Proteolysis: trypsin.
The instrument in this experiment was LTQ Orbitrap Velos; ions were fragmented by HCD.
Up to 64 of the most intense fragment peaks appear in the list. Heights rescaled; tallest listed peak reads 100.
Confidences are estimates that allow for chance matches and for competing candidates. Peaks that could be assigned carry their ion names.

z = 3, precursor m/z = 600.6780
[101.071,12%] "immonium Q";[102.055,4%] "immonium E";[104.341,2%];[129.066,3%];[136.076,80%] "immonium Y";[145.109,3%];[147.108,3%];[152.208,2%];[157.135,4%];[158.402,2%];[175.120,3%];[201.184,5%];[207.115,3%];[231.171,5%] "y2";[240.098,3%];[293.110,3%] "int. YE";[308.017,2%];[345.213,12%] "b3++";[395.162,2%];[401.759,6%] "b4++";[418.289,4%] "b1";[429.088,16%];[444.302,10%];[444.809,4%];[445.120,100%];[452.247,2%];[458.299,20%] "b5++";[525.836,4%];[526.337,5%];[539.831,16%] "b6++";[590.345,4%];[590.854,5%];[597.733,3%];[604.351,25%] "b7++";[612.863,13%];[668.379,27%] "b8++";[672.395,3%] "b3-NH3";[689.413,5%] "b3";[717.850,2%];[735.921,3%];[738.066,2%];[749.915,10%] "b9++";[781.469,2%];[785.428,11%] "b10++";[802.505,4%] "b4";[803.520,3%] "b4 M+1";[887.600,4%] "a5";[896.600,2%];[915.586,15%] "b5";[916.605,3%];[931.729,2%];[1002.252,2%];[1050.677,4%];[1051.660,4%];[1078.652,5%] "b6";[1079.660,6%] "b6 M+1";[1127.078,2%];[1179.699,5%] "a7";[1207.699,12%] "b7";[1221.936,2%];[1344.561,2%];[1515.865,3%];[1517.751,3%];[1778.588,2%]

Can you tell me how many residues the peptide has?
It has 12 residues.

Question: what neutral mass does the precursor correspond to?
By the relation M = (m/z − 1.00728) × 3, M is 1799.012 Da.

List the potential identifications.
[iTRAQ8plex]-IRDLLYEQYAIV
How sure: high

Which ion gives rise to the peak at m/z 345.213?
mz=345.213; ion=b3++; description=the first 3 residues (IRD), charge 2+

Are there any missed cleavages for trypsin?
Missed cleavages: 1; C-terminal to R2.

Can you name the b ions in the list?
b1, b3, b4, b5, b6, b7, b8, b9 and b10.